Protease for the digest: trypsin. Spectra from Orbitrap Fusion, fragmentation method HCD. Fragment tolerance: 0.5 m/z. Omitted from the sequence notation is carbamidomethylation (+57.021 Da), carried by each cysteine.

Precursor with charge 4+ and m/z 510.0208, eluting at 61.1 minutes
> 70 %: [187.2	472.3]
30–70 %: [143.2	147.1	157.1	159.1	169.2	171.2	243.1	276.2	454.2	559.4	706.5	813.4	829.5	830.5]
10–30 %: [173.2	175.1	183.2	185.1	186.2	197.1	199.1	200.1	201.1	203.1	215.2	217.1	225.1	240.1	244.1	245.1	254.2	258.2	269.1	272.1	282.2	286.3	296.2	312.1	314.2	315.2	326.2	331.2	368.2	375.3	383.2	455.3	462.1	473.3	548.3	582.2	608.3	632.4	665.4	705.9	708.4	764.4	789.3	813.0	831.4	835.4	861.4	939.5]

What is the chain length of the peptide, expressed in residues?
19 residues long.

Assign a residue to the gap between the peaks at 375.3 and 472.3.
Taking the difference yields 97.0, in agreement with proline (P), residue mass 97.1.

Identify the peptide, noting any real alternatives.
GGQAVTLSNDHKPFLPVEK
Confidence in the match: 99%

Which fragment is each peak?
y(1)	147.1
a(3)	215.2
b(3)-H2O	225.1
b(3)	243.1
y(2)-H2O	258.2
y(2)	276.2
b(4)	314.2
y(3)	375.3
y(4)	472.3
y(4) 13C	473.3
y(12)++	705.9
y(14)++	813.4
y(7)	829.5
y(7) 13C	830.5

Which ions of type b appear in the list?
b3 and b4.

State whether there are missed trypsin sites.
Zero.

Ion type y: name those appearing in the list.
y1, y2, y3, y4, y7, y12 and y14.

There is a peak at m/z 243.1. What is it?
The ion observed at m/z 243.1 is b(3). It represents the first 3 residues (GGQ), charge 1+.